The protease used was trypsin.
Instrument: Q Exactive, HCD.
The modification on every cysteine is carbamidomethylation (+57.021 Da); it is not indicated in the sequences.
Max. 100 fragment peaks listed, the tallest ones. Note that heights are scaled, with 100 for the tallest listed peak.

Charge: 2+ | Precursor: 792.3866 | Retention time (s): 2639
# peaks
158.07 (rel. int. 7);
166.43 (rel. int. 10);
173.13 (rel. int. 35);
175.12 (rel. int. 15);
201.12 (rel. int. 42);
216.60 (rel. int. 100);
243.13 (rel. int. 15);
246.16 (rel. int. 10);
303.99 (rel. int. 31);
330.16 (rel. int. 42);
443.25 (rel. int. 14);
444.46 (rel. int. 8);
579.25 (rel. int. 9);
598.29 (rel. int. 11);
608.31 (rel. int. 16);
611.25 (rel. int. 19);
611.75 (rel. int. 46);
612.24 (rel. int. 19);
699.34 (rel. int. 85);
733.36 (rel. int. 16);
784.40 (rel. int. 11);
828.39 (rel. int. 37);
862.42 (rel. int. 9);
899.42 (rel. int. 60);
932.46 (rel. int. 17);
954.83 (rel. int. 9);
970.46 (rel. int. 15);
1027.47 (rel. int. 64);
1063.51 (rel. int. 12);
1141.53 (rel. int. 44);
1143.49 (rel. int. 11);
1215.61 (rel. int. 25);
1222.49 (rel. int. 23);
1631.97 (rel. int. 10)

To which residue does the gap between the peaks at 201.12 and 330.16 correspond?
Measured gap 129.04 versus residue mass 129.04: a match to glutamate (E).

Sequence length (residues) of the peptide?
16 amino acid residues.

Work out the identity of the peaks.
a2 173.13, y1 175.12, b2 201.12, int(LE) 243.13, b3 330.16, b4 443.25, y7 699.34, y8 828.39, y9 899.42, y10 970.46, y11 1027.47, y12 1141.53

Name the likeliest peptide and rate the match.
SLELNGAAEPSEGGPR
Confidence: secure
Close rivals: n/a

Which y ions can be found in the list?
y1, y7, y8, y9, y10, y11 and y12.

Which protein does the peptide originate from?
Striatin-4 (STRN4, A0A3Q1NM68), residues 207 to 222.

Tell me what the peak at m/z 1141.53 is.
The signal at m/z 1141.53 is annotated y12: the last 12 residues (NGAAEPSEGGPR), charge 1+.